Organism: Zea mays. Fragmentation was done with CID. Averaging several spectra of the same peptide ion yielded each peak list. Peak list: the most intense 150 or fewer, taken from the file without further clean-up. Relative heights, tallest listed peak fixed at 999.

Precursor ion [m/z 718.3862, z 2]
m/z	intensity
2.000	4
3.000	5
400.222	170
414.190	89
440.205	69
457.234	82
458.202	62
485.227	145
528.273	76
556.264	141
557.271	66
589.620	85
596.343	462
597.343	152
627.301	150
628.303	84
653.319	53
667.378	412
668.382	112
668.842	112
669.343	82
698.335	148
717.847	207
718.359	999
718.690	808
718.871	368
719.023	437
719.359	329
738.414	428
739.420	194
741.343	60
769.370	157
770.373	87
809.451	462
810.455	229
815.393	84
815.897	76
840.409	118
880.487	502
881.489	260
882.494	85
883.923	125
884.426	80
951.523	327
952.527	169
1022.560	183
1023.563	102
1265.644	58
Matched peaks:
| m/z | ion |
|---|---|
| 400.22 | y4 |
| 596.34 | y6 +PV |
| 667.38 | y7 +A |
| 738.41 | y8 +A |
| 809.45 | y9 +A |
| 880.49 | y10 +A |
| 951.52 | y11 +A |
| 1022.56 | y12 +A |
| 1265.64 | y15 +N[Deamidated]GA |
| 668.84 | y16++ +A |
| 414.19 | b5 |
| 485.23 | b6 +A |
| 556.26 | b7 +A |
| 627.30 | b8 +A |
| 698.34 | b9 +A |
| 769.37 | b10 +A |
| 840.41 | b11 +A |
| 457.23 | a6 |
| 528.27 | a7 |
| 557.27 | b7 iso1 |
| 597.34 | y6 iso1 |
| 628.30 | b8 iso1 |
| 668.38 | y7 iso1 |
| 669.34 | y16++ iso1 |
| 739.42 | y8 iso1 |
| 770.37 | b10 iso1 |
| 810.46 | y9 iso1 |
| 881.49 | y10 iso1 |
| 882.49 | y10 iso2 |
| 952.53 | y11 iso1 |
| 1023.56 | y12 iso1 |
Ranked matches:
  VAN[Deamidated]GAAAAAAAPVPGAR, 99%
PTMs: deamidation on N3
Calculated mass: 1434.7579 Da
Share of listed intensity explained: 60%
Residues the ladder does not order: N3-A5, P12-V13, P14-R17